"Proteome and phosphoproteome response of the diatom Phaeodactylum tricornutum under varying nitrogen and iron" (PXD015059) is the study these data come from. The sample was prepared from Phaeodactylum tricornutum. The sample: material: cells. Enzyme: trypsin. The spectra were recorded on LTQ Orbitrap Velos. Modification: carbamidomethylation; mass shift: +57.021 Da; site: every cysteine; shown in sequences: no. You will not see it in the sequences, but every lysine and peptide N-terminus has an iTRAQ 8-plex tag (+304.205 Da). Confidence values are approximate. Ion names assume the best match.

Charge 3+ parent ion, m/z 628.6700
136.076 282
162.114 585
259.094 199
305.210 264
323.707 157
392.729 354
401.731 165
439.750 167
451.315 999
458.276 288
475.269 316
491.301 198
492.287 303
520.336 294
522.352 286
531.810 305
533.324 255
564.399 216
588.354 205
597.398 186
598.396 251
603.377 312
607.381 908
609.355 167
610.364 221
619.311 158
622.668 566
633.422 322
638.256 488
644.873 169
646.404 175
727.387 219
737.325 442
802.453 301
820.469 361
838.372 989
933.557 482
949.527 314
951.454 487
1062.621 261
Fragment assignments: 305.210 -> cleaved tag, 533.324 -> b2, 622.668 -> p-H2O(3+), 638.256 -> y5, 646.404 -> b3, 737.325 -> y6, 802.453 -> b5-H2O, 820.469 -> b5, 838.372 -> y7, 933.557 -> b6, 951.454 -> y8
Peptide matches:
#1 DLISSLLTVDCSTR, almost certain
Elemental formula: C72[13C]7H138N21[15N]O28S
Precursor mass error: -5.0 ppm
Intensity explained: 35%
Bond coverage: 7 of 13
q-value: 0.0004